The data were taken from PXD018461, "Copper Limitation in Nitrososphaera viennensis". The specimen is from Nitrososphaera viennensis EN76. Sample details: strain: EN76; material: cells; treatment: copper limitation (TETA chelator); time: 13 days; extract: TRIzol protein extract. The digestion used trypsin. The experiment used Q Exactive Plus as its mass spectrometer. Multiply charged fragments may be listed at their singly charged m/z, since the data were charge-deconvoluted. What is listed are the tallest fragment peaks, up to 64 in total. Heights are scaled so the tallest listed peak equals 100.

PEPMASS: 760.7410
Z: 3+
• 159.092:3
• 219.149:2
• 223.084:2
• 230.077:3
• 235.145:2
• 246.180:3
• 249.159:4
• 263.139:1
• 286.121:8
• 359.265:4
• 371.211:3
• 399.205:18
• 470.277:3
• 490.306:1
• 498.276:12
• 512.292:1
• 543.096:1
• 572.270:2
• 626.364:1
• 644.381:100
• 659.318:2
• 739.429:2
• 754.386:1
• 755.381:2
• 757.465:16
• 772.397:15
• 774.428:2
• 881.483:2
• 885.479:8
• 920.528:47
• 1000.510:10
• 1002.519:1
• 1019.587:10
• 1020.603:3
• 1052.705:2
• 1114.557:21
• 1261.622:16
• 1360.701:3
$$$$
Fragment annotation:
ion	m/z
y2	246.180
y3	359.265
y4	490.306
y6	644.381
y7	757.465
y8	920.528
y9	1019.587
b5	659.318
b6	772.397
b7	885.479
b8	1000.510
b9	1114.557
b10	1261.622
b11	1360.701
b6-H2O	754.386
b6-NH3	755.381
internal DN	230.077
internal VY-CO	235.145
internal VY	263.139
internal PGM	286.121
internal IPGM	399.205
internal PGMLV	498.276
imm(W)	159.092
Peptide: KQWESLIDNFVYIPGMLVK (99%)
Modifications: none; Elemental formula: C108H166N24O28S; Monoisotopic mass: 2279.2024 Da; Error: -0.5 ppm; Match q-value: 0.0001; From protein: Glucose/ribitol dehydrogenase family protein (sdr-1, A0A060HH82); Observed mass: 2279.201 Da